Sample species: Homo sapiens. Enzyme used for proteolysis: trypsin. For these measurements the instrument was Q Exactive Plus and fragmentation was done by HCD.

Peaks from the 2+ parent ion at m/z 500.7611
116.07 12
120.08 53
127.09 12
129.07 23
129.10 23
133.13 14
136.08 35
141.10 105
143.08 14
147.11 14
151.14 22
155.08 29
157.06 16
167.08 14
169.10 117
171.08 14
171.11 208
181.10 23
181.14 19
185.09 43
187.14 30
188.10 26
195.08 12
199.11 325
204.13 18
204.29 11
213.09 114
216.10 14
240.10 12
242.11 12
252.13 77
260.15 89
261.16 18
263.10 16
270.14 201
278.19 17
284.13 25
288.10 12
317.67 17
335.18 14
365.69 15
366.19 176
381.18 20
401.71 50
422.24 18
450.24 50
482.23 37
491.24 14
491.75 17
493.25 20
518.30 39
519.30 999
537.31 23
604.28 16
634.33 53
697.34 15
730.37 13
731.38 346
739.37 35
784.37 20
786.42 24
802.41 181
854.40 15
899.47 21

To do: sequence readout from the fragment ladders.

Precursor at m/z 500.7611 and 2+, hence neutral mass 999.508 Da.

y ladder (C-terminus first), start = water + proton (19.018):
y1 181.14: +162.12 = R(+6.02)
y2 278.19: +97.05 = P
y4 422.24: +144.05 = a gap, perhaps G + S
y5 519.30: +97.06 = P
y6 634.33: +115.03 = D
y7 731.38: +97.05 = P
y8 802.41: +71.03 = A
y9 899.47: +97.06 = P
MH+ exceeds the last y ion by 101.04, corresponding to T

b ions read from the N-terminal end; the starting point is a proton (1.007):
b2 199.11: +198.10 = a gap, perhaps P + T
b3 270.14: +71.03 = A
b5 482.23: +212.09 = a gap, perhaps D + P

Reading, N- to C-terminus: TPAPDP(144.05 Da)PR[+6.0201] (unresolved stretches are given as masses).

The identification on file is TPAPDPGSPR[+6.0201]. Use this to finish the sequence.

144.05: GS, 144.053 by calculation
Its calculated mass is 999.508 Da, and the precursor gives 999.508.

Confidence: 0.99
Peaks accounted for: 127.09: internal PG-CO, 141.10: internal PA-CO, 155.08: internal PG, 167.08: internal SP-H2O, 169.10: internal PA, 171.11: a2, 181.10: b2-H2O, 181.14: y1, 185.09: internal SP, 199.11: b2, 213.09: internal PD, 242.11: internal PGS, 252.13: b3-H2O, 260.15: y5^2, 261.16: y2-NH3, 270.14: b3, 278.19: y2, 284.13: internal APD, 317.67: y6^2, 366.19: y7^2, 381.18: internal PAPD, 401.71: y8^2, 422.24: y4, 450.24: y9^2, 482.23: b5, 519.30: y5, 634.33: y6, 731.38: y7, 802.41: y8, 899.47: y9